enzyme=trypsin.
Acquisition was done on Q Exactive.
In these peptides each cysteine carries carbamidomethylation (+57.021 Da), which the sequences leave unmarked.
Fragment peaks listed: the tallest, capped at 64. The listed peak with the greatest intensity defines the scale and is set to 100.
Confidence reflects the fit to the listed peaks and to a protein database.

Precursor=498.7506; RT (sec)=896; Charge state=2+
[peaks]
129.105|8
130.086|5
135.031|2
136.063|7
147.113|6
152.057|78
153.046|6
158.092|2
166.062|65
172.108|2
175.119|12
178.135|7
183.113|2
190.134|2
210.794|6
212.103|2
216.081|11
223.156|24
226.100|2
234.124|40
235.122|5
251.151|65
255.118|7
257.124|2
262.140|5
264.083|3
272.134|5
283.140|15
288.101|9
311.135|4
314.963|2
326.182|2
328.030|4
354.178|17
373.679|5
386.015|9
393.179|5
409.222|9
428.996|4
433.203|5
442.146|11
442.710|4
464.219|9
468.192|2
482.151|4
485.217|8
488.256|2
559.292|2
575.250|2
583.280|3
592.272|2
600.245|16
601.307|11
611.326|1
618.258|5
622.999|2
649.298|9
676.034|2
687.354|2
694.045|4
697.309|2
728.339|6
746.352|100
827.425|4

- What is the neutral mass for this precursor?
  Evaluating 2 × (m/z − 1.00728) gives 995.487 Da.

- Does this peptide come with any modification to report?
  No.

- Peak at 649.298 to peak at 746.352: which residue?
  The interval measures 97.054 and matches proline (P), residue mass 97.053.

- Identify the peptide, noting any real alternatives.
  {"IHPGQAMDK": "very high"}

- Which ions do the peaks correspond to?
  130.086: y1-NH3, 147.113: y1, 223.156: a2, 251.151: b2, 257.124: int(GQA), 262.140: y2, 283.140: int(PGQ), 354.178: int(PGQA), 373.679: y7²⁺, 393.179: y3, 433.203: y8-H2O²⁺, 464.219: y4, 485.217: int(PGQAM), 575.250: y5-NH3, 592.272: y5, 600.245: int(PGQAMD), 649.298: y6, 728.339: y7-H2O, 746.352: y7

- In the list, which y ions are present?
  y1, y2, y3, y4, y5, y6 and y7.

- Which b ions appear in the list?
  b2.

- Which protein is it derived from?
  Glutamine synthetase (glnA, Q57DC5), residues 387 to 395.